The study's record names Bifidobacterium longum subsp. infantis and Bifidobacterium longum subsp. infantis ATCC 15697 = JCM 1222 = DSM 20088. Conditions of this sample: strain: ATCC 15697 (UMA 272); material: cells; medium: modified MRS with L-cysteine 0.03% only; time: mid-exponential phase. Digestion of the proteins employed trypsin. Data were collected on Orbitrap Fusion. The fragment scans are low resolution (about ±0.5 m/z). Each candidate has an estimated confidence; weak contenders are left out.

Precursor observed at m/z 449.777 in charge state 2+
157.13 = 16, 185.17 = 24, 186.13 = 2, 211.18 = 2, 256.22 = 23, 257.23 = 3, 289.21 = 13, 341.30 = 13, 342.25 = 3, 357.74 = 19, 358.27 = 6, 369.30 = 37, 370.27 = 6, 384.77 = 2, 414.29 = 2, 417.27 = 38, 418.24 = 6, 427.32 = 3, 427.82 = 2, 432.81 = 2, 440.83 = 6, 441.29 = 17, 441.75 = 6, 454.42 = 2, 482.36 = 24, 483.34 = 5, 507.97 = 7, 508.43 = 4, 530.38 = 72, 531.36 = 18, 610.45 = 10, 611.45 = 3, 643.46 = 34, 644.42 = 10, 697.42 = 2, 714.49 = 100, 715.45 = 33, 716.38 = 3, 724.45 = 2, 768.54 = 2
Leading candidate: AIAILQNR (prob. 99%)
Mods: none
Formula: C39H71N13O11
Theoretical neutral mass: 897.5396 Da
Bonds covered: 6 of 7
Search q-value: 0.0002
Taxon: Bifidobacterium longum
Observed mass: 897.539 Da
Marked peaks: 157.13 -> y1-H2O+ or a2+; 185.17 -> b2+; 256.22 -> b3+; 289.21 -> y2+; 341.30 -> a4+; 357.74 -> y6++; 369.30 -> b4+; 370.27 -> b4+ isotope; 417.27 -> y3+; 418.24 -> y3+ isotope; 440.83 -> precursor-H2O++; 454.42 -> a5+; 482.36 -> b5+; 483.34 -> b5+ isotope; 530.38 -> y4+; 531.36 -> y4+ isotope; 610.45 -> b6+; 611.45 -> b6+ isotope; 643.46 -> y5+; 644.42 -> y5+ isotope; 714.49 -> y6+; 715.45 -> y6+ isotope; 724.45 -> b7+